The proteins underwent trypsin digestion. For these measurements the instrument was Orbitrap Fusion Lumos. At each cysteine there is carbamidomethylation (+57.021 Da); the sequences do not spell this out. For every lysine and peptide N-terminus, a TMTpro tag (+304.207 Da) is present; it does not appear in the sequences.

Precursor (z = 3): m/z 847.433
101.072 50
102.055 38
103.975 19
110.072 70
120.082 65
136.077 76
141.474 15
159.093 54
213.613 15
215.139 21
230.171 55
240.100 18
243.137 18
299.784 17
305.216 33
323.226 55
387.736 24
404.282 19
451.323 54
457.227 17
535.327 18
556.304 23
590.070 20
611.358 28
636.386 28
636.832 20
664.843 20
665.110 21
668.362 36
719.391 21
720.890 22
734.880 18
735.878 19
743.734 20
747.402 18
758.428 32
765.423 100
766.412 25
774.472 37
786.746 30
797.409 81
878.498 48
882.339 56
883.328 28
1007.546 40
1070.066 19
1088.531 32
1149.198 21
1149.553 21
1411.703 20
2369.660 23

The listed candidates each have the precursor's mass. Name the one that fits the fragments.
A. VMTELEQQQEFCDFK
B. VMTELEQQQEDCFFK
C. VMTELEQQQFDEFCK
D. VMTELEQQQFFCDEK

C; VMTELEQQQFDEFCK.

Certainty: 99%
Assignments:
- imm. Q, 101.072
- imm. E, 102.055
- imm. F, 120.082
- intact tag, 305.216
- b1, 404.282
- y1, 451.323
- b2, 535.327
- y2, 611.358
- b3, 636.386
- b4-H2O, 747.402
- y3, 758.428
- b4, 765.423
- b5, 878.498
- b6, 1007.546
- y6, 1149.553